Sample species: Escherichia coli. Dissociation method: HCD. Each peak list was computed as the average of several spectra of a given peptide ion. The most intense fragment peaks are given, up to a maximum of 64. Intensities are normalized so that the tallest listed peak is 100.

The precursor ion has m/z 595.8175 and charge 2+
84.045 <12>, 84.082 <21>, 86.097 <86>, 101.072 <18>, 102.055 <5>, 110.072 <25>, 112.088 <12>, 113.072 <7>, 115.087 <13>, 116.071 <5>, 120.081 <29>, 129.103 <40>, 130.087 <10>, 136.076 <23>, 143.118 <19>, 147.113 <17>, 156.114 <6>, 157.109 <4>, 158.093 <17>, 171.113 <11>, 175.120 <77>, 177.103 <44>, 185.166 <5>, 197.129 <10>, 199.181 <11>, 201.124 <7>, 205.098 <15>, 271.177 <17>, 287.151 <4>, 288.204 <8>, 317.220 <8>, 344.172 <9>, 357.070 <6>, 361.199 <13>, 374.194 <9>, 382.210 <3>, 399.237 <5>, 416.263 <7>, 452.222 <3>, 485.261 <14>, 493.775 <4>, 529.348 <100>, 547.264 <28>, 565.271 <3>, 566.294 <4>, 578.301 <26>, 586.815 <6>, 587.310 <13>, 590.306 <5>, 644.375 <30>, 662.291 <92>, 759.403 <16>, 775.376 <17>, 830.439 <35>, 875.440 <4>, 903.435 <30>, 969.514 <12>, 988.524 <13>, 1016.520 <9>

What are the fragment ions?
  84.045 Q-NH3 immonium
  86.097 L/I immonium
  101.072 Q immonium
  112.088 R-NH3 immonium
  120.081 F immonium
  157.109 y1-H2O+
  158.093 y1-NH3+
  175.120 y1+
  177.103 a2+
  205.098 b2+
  271.177 y2-NH3+
  288.204 y2+
  344.172 b3-NH3+
  361.199 b3+
  399.237 y3-NH3+
  416.263 y3+
  452.222 b8++
  485.261 y8-NH3++
  493.775 y8++
  529.348 y4+
  547.264 b5+
  586.815 p-H2O++
  587.310 p-NH3++
  644.375 y5+
  662.291 b6+
  759.403 y6+
  775.376 b7+
  830.439 y7+
  875.440 a8+
  903.435 b8+
  969.514 y8-NH3+
  988.524 a9+
  1016.520 b9+

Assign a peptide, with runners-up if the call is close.
* GFRADDIQIR | very high

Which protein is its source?
Pantothenate synthetase (panC, P31663), residues 237 to 246.

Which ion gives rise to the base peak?
The signal at m/z 529.348 corresponds to y4+, namely the last 4 residues (IQIR), charge 1+.

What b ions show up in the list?
b2, b3, b5, b6, b7, b8 and b9.

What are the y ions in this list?
y1, y2, y3, y4, y5, y6, y7 and y8.